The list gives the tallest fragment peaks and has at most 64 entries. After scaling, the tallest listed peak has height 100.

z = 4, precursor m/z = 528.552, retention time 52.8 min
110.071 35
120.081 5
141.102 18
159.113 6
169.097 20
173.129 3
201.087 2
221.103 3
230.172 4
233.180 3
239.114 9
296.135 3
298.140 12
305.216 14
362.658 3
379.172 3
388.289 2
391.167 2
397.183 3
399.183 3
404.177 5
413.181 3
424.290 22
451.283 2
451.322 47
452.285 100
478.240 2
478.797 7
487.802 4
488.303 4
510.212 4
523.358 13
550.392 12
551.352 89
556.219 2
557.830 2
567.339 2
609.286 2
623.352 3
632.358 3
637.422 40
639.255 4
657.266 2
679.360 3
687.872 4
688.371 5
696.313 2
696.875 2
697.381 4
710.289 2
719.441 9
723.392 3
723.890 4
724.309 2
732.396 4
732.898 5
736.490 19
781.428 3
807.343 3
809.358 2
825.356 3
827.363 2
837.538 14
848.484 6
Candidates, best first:
#1 (+304.21)-FVPAEMGTHTVSVK(+304.21) | confident
Elemental formula: C83[13C]14H157N19[15N]4O26S
Theoretical neutral mass: 2110.1742 Da
Explained intensity: 87%
Protein's organism: Homo sapiens
Measured neutral mass: 2110.179 Da
Order not shown by the fragments: M6-T8
Fragment annotation:
110.071 35 immonium H
120.081 5 immonium F
141.102 18 internal PA-CO
159.113 6 ?
169.097 20 internal PA
173.129 3 ?
201.087 2 internal AE
221.103 3 internal TH-H2O
230.172 4 ?
233.180 3 ?
239.114 9 internal TH
296.135 3 internal GTH
298.140 12 internal PAE
305.216 14 tag ion
362.658 3 ?
379.172 3 ?
388.289 2 ?
391.167 2 ?
397.183 3 internal GTHT
399.183 3 ?
404.177 5 ?
413.181 3 ?
424.290 22 a1
451.283 2 ?
451.322 47 y1
452.285 100 b1
478.240 2 ?
478.797 7 y6-H2O++
487.802 4 y6++
488.303 4 y6++ isotope
510.212 4 ?
523.358 13 a2
550.392 12 y2
551.352 89 b2
556.219 2 ?
557.830 2 y8-H2O++
567.339 2 ?
609.286 2 ?
623.352 3 y9-H2O++
632.358 3 y9++
637.422 40 y3
639.255 4 ?
657.266 2 ?
679.360 3 ?
687.872 4 y10-H2O++
688.371 5 y10-NH3++
696.313 2 ?
696.875 2 y10++
697.381 4 ?
710.289 2 ?
719.441 9 b4
723.392 3 y11-H2O++
723.890 4 y11-NH3++
724.309 2 ?
732.396 4 y11++
732.898 5 y11++ isotope
736.490 19 y4
781.428 3 ?
807.343 3 ?
809.358 2 ?
825.356 3 ?
827.363 2 ?
837.538 14 y5
848.484 6 b5

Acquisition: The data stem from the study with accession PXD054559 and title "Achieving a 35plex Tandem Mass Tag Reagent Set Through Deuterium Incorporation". Sample: Homo sapiens. Recorded for this sample: material: cells. Enzyme used for proteolysis: trypsin. How were the ions fragmented? By HCD.